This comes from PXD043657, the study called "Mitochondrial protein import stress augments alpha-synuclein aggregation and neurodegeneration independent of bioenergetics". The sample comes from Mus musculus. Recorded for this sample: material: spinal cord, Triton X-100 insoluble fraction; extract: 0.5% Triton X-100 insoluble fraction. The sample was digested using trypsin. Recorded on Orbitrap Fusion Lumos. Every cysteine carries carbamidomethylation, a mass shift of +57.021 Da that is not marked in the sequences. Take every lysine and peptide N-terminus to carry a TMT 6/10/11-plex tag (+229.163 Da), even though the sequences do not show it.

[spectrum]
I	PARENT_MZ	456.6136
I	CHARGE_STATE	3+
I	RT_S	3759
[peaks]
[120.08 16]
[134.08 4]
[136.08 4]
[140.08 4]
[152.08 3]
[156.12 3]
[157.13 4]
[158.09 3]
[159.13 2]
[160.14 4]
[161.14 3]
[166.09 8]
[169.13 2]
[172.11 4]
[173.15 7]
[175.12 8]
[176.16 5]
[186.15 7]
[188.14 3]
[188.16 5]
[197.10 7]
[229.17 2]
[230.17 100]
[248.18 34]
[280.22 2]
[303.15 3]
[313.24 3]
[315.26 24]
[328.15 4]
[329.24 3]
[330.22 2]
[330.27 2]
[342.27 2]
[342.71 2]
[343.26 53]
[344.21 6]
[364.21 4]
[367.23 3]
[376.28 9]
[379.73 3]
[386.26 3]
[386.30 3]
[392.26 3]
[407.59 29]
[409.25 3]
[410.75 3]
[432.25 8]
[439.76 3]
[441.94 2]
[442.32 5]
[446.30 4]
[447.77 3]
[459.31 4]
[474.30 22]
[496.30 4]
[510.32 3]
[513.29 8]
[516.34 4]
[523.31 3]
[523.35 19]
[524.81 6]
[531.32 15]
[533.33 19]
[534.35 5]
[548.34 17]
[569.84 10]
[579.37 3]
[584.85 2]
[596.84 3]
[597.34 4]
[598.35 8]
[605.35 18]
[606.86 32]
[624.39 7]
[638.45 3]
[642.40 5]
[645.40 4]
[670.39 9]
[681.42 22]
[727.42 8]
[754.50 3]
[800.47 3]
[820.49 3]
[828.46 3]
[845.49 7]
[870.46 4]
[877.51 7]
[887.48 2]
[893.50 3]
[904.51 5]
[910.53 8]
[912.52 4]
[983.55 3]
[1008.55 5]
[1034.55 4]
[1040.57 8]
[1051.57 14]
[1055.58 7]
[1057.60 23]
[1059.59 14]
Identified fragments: 166.09 y1 +F, 523.35 y2 +K, 624.39 y3 +T, 681.42 y4 +G, 447.77 y6^2 +GR, 513.29 y7^2 +M, 343.26 b1 +L, 474.30 b2 +M, 531.32 b3 +G, 344.21 b4^2 +R, 845.49 b6 +GT, 820.49 y5-17, 410.75 y5-17^2, 877.51 y6-17, 1008.55 y7-17, 670.39 b4-17, 727.42 b5-17, 364.21 b5-17^2, 828.46 b6-17, 315.26 a1, 446.30 a2, 516.34 internal GTK, 120.08 F immonium, 230.17 tag ion
Hits:
  LMGRGTKF (0.99)
Calculated mass: 1366.8161 Da
Precursor error: +2.1 ppm
Intensity explained: 43%
Backbone bonds with an ion: 7 of 7
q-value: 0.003
Source protein: Myelin proteolipid protein (Plp1, P60202)
Residues: 270-277
Measured neutral mass: 1366.819 Da
Residues the ladder does not order: none